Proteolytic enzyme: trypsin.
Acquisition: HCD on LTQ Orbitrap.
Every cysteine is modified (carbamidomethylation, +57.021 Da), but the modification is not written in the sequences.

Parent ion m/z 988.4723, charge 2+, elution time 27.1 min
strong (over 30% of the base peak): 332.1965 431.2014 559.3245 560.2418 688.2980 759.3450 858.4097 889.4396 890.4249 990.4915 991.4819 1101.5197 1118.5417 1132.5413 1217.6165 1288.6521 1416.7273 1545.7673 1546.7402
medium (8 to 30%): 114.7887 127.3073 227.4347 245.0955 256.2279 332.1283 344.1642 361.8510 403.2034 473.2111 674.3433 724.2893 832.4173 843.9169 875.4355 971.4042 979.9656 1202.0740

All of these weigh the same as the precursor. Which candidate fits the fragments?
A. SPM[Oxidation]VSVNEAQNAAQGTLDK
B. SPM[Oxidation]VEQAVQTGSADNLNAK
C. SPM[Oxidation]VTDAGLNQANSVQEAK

(B)

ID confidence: 99%
Assignments: 332.1965 = y3+; 559.3245 = y5+; 674.3433 = y6+; 832.4173 = y8+; 889.4396 = y9+; 990.4915 = y10+; 1118.5417 = y11+; 1217.6165 = y12+; 1288.6521 = y13+; 1416.7273 = y14+; 1545.7673 = y15+; 332.1283 = b3+; 431.2014 = b4+; 560.2418 = b5+; 688.2980 = b6+; 759.3450 = b7+; 858.4097 = b8+; 1101.5197 = y11-NH3+; 403.2034 = a4+; 979.9656 = prec-NH3++; 245.0955 = PM[Oxidation] internal; 344.1642 = PM[Oxidation]V internal; 473.2111 = PM[Oxidation]VE internal